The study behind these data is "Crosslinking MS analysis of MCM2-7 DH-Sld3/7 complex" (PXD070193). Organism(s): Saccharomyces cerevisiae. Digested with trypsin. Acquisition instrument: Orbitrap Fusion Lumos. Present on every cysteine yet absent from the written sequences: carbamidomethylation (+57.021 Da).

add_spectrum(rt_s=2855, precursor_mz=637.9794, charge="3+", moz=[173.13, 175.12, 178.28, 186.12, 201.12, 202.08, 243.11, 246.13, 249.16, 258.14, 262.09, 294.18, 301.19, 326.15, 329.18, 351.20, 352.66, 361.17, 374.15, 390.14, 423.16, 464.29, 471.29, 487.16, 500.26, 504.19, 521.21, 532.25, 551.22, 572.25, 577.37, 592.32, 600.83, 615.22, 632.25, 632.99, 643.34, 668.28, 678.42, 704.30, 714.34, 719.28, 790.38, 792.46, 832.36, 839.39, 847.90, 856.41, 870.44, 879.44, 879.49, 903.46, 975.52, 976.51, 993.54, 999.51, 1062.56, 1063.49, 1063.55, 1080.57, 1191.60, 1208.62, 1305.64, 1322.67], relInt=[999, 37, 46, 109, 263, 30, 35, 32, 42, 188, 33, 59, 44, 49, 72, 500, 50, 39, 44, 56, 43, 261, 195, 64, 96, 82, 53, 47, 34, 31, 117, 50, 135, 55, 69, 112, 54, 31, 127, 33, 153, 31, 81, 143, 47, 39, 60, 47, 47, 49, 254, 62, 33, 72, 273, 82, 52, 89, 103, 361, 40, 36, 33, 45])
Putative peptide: SLGAGGM[+15.9949]NQSNSNTLIGFK (secure, 99%)
Formula: C79H130N24O29S
Calculated monoisotopic mass: 1910.9156 Da
Intensity explained: 67%
Cleavages seen: 14 of 18
Precursor neutral mass: 1910.916 Da
Order not shown by the fragments: S1-L2, G5-M7, F18-K19
Annotation: 173.13: a(2)+ | 351.20: y(3)+ | 1080.57: y(10)+ | 993.54: y(9)+ | 201.12: b(2)+ | 464.29: y(4)+ | 879.49: y(8)+ | 258.14: b(3)+ | 792.46: y(7)+ | 678.42: y(6)+ | 577.37: y(5)+ | 1063.55: y(10)-NH3+ | 329.18: b(4)+ | 976.51: y(9)-NH3+ | 847.90: y(17)-NH3++ | 294.18: y(2)+ | 390.14: M[+15.9949]NQ internal | 1062.56: y(10)-H2O+ | 856.41: y(17)++ | 832.36: b(9)+ | 1322.67: y(12)+ | 301.19: a(4)+ | 1191.60: y(11)-NH3+ | 1208.62: y(11)+ | 243.11: NQ internal | 1305.64: y(12)-NH3+ | 704.30: b(8)+ | 975.52: y(9)-H2O+ | 262.09: M[+15.9949]N internal | 572.25: b(7)-H2O+ | 202.08: SN internal